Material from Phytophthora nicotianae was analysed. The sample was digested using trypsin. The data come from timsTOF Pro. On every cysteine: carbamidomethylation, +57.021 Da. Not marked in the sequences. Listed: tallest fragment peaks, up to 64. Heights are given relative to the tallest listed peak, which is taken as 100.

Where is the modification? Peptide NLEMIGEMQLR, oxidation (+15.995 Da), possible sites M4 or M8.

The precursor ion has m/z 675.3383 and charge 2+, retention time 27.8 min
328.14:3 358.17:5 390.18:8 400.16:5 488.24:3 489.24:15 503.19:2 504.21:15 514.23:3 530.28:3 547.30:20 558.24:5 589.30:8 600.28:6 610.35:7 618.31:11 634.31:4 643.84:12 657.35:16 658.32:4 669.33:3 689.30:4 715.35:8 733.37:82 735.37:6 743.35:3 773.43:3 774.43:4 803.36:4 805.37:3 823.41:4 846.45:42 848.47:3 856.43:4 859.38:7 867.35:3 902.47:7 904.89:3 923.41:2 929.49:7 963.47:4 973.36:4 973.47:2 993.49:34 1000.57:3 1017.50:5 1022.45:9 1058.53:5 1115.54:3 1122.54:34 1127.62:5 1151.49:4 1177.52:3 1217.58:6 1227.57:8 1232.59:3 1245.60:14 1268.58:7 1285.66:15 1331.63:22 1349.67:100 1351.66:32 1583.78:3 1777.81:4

NLEM(ox)IGEMQLR, modified at M4. It is M4, and not M8, that fits y4 at 547.30, y6 at 733.37 and y7 at 846.45.

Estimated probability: 0.99
Peak identities:
547.30 y4
733.37 y6 +GE
846.45 y7 +I
993.49 y8 +M(ox)
1122.54 y9 +E
618.31 y10²⁺ +L
504.21 b4
803.36 b7 +IGE
530.28 y4-NH3
929.49 y8-CH4SO
488.24 y8-H2O²⁺
1058.53 y9-CH4SO
600.28 b5-NH3